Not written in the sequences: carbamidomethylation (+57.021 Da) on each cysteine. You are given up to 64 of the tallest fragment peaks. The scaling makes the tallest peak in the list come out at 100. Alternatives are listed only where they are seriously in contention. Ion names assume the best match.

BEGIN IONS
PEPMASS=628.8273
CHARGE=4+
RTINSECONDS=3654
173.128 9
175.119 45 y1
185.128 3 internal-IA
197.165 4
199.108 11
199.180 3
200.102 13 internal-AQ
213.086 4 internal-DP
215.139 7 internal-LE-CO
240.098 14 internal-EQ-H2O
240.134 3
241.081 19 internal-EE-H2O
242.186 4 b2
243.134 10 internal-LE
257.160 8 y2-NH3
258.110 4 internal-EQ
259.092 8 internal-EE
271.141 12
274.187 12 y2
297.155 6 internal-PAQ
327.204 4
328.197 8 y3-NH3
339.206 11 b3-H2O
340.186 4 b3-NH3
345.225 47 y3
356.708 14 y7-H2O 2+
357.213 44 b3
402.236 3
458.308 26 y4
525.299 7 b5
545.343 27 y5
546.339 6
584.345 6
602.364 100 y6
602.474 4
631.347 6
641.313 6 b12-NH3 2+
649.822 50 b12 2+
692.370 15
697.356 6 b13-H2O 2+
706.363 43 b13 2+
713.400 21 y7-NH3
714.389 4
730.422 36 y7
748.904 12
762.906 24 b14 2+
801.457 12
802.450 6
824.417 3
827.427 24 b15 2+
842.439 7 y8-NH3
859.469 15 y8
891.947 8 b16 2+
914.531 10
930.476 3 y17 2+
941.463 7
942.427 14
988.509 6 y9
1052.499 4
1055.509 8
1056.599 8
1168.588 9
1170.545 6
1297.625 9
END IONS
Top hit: KLDPAQSASREN[+0.9840]LLEEQGSIAVR (probable) / KLDPAQ[+0.9840]SASRENLLEEQGSIAVR (unlikely)
Same sequence; the site is what is uncertain.
Mods: deamidation on N12
Formula: C105H178N32O39
Monoisotopic mass: 2511.2929 Da
Intensity explained: 78%
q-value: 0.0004
From protein: Spectrin alpha, non-erythrocytic 1 (SPTAN1, A0ABI8AFI9)
Protein's organism: Felis catus
Neutral mass: 2511.280 Da

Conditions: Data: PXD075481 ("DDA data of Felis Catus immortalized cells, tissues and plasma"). Origin (species): Felis catus. Recorded for this sample: material: brain tissue; health: healthy. Digest: trypsin. Acquisition: HCD on Q Exactive HF.